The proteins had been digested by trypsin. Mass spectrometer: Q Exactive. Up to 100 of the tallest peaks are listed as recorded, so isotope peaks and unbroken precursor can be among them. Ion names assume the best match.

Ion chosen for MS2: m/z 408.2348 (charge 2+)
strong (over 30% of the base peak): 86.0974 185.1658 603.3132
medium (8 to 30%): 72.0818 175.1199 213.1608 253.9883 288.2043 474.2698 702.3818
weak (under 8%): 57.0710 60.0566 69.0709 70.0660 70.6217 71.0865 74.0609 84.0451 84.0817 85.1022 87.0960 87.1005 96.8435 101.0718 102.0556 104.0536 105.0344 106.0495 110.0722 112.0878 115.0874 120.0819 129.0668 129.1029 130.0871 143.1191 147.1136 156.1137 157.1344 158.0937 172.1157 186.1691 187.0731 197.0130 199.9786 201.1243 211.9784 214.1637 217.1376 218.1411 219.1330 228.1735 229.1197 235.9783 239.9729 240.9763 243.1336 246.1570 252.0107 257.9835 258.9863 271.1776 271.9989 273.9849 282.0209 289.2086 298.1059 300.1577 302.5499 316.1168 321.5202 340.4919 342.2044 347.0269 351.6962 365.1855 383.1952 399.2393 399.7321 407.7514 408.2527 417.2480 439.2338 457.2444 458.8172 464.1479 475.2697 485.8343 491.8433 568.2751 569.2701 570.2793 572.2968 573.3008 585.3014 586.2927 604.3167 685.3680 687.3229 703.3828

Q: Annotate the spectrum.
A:
mz,ion
175.1199,y1 +R
288.2043,y2 +L
417.2480,y3 +E
474.2698,y4 +G
603.3132,y5 +E
702.3818,y6 +V
351.6962,y6++
213.1608,b2 +IV
342.2044,b3 +E
158.0937,y1-NH3
271.1776,y2-NH3
399.2393,y3-H2O
457.2444,y4-NH3
585.3014,y5-H2O
185.1658,a2
187.0731,int(EG)
201.1243,int(VE-CO)
229.1197,int(VE)
243.1336,int(EL)
298.1059,int(EGE-H2O)
300.1577,int(GEL)
316.1168,int(EGE)
72.0818,immonium V
84.0451,immonium E-H2O
86.0974,immonium L/I
102.0556,immonium E
112.0878,immonium R-NH3
87.1005,immonium L/I isotope
186.1691,a2 isotope
214.1637,b2 isotope
289.2086,y2 isotope
475.2697,y4 isotope
604.3167,y5 isotope
703.3828,y6 isotope

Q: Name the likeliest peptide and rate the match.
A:
- IVEGELR | confident